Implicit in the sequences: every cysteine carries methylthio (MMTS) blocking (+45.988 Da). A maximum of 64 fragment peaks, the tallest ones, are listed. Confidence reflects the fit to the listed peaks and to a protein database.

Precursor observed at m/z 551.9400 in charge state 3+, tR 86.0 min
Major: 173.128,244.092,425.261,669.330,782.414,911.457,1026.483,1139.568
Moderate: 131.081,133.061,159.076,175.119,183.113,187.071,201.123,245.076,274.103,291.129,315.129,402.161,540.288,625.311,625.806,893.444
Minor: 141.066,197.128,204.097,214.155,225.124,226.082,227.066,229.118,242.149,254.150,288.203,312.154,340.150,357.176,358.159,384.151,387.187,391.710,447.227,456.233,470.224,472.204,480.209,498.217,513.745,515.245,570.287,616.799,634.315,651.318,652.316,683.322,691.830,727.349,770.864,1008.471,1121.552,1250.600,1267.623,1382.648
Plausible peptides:
#1 ISADQLDELEDHLR (confidence 99%)
Intensity explained: 92%; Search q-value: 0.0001; Order taken from the database: none
Fragment assignments: y1 = 175.119 | y2 = 288.203 | y3 = 425.261 | y4 = 540.288 | y5 = 669.330 | y6 = 782.414 | y6^2+ = 391.710 | y7 = 911.457 | y7^2+ = 456.233 | y8 = 1026.483 | y8^2+ = 513.745 | y9 = 1139.568 | y9^2+ = 570.287 | y10 = 1267.623 | y10^2+ = 634.315 | y11 = 1382.648 | y11^2+ = 691.830 | y12^2+ = 727.349 | y13^2+ = 770.864 | b2 = 201.123 | b4 = 387.187 | b5 = 515.245 | y5-H2O = 651.318 | y7-H2O = 893.444 | y7-H2O^2+ = 447.227 | y8-H2O = 1008.471 | y9-H2O = 1121.552 | y10-NH3 = 1250.600 | y10-H2O^2+ = 625.311 | y10-NH3^2+ = 625.806 | y11-NH3^2+ = 683.322 | b2-H2O = 183.113 | b3-H2O = 254.150 | b5-NH3 = 498.217 | a2 = 173.128 | int. SA-CO = 131.081 | int. SA-H2O = 141.066 | int. SA = 159.076 | int. AD = 187.071 | int. QL-CO = 214.155 | int. DE-H2O = 227.066 | int. LD = 229.118 | int. QL = 242.149 | int. DQ = 244.092 | int. DE = 245.076 | int. SAD = 274.103 | int. ADQ = 315.129 | int. LDE-H2O = 340.150 | int. DQL = 357.176 | int. LDE = 358.159 | int. SADQ = 402.161 | int. DQLD = 472.204

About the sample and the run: Sample organism: Marchantia polymorpha. The protein sample was treated with trypsin for digestion. These are HCD spectra acquired on Orbitrap Exploris 480.